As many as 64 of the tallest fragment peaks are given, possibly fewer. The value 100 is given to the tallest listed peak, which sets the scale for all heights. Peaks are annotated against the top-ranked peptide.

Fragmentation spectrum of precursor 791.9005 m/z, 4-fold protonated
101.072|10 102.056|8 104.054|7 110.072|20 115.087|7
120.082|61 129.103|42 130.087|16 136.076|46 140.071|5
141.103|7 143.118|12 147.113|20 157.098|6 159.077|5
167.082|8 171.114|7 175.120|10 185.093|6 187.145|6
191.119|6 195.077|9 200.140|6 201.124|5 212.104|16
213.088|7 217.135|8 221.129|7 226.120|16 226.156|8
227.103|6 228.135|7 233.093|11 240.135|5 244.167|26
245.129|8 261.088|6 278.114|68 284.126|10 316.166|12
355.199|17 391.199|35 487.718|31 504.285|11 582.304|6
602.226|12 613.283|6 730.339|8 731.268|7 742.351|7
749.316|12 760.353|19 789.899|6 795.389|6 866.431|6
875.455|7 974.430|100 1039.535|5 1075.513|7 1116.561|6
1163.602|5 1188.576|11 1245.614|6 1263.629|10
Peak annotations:
147.113 y1 +K
244.167 y2 +P
749.316 y6
974.430 y8 +PQ
487.718 y8++
278.114 b2 +YN
391.199 b3 +I
504.285 b4 +L
1116.561 b9
1263.629 b10 +F
789.899 b13++ +PFA
129.103 y1-H2O
130.087 y1-NH3
226.156 y2-H2O
355.199 y3-H2O
261.088 b2-NH3
1245.614 b10-H2O
866.431 b15-NH3++
143.118 internal LG-CO
157.098 internal GV
171.114 internal LG
200.140 internal NI-CO
217.135 internal FP-CO
226.120 internal PQ
227.103 internal PE
228.135 internal NI
245.129 internal FP
316.166 internal PFA
602.226 internal PQTC(cam)D
613.283 internal PEKEE
731.268 internal PQTC(cam)DE
760.353 internal PEKEEF
101.072 imm. Q
102.056 imm. E
120.082 imm. F
136.076 imm. Y
Possible sequences: {"YNILPEKEEFPFALGVQTLPQTC(cam)DEPK selected as M+1": "more likely than not", "YNILPEKEEFPFALGVQ(deam)TLPQTC(cam)DEPK": "less likely"}
The 1 Da shift has two readings: isotope or deamidation.
Protein match: Alpha-2-macroglobulin (A2M, P01023)
Position in protein: 1330-1356

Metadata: Organism: Homo sapiens. Peptides were generated by digestion with trypsin. Tandem mass spectra were obtained by HCD.